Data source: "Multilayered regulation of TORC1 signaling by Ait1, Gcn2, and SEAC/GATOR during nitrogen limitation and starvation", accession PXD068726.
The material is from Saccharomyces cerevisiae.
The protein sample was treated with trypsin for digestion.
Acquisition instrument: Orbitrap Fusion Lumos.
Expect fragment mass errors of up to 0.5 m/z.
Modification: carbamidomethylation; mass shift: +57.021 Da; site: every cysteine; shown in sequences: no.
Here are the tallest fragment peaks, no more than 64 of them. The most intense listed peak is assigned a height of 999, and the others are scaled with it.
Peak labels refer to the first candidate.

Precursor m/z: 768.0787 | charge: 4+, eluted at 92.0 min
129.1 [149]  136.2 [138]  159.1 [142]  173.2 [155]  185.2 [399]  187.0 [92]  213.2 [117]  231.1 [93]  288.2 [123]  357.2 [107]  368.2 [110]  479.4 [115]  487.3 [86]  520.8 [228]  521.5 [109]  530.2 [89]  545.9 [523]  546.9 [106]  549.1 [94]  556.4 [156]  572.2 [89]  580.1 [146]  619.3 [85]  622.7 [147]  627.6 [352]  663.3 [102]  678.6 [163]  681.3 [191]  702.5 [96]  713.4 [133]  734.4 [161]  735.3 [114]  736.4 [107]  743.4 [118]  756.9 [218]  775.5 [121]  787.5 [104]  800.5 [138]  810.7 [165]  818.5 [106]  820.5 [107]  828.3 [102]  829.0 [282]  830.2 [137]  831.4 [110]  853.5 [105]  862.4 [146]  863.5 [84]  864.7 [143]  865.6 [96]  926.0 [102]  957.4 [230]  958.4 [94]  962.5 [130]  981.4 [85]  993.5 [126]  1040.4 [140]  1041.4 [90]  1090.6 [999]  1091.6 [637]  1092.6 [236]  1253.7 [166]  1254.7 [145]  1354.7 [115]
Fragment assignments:
129.1 → y1-H2O
136.2 → Y immonium
185.2 → b2-H3PO4
479.4 → b8-H3PO4++
487.3 → y4
545.9 → y9++
556.4 → y5-H2O
627.6 → y10++
681.3 → b6-H3PO4
713.4 → y12++
734.4 → y6
756.9 → y13++
800.5 → y14++
828.3 → b7-H3PO4
829.0 → y15++
862.4 → y7
863.5 → y7 iso1
864.7 → y16++
957.4 → b8-H3PO4 or y18++
981.4 → b18-H2O++
993.5 → y8
1090.6 → y9
1091.6 → y9 iso1
1253.7 → y10
1254.7 → y10 iso1
1354.7 → y11
Ranked matches: {"S(ph)DEEHTFETADAGSSATYPMQCSALRK": "probable", "SDEEHT(ph)FETADAGSSATYPMQCSALRK": "unlikely"}
Mods: phosphorylation on S1
Molecular formula: C123H190N35O51PS2
Monoisotopic mass: 3068.2529 Da
Precursor mass error: +10.7 ppm
Bonds covered: 12 of 26
Taxon: Saccharomyces cerevisiae
Precursor neutral mass: 3068.286 Da
Order not shown by the fragments: S1-D11, C22-S23, A24-K27